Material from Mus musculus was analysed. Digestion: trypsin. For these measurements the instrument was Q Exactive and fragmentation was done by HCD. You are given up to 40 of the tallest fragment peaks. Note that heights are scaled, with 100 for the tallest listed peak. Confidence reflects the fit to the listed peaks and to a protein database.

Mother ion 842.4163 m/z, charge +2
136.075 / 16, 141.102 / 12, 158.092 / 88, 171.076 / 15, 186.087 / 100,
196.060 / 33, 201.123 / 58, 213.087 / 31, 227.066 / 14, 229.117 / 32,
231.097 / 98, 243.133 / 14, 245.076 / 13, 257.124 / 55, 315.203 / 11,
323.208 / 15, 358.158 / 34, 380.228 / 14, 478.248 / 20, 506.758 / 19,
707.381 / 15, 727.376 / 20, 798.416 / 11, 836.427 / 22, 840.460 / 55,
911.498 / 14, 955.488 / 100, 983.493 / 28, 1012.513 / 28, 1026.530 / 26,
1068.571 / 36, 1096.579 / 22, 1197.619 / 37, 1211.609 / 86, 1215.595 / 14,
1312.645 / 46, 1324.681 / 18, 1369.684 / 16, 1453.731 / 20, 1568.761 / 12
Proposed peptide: [Carbamidomethyl]-GAAPPKQEFLDIEDP 0.65
Peak assignments: [(231.097, "y2"), (186.087, "b2"), (257.124, "b3"), (707.381, "b7"), (836.427, "b8"), (983.493, "b9"), (1096.579, "b10"), (1211.609, "b11"), (1324.681, "b12"), (1453.731, "b13"), (727.376, "b13++"), (1568.761, "b14"), (213.087, "y2-H2O"), (1215.595, "y10-H2O"), (1312.645, "y11-H2O"), (158.092, "a2"), (201.123, "int. LD-CO"), (227.066, "int. ED-H2O"), (229.117, "int. LD"), (243.133, "int. IE"), (245.076, "int. ED"), (323.208, "int. PPK"), (358.158, "int. DIE")]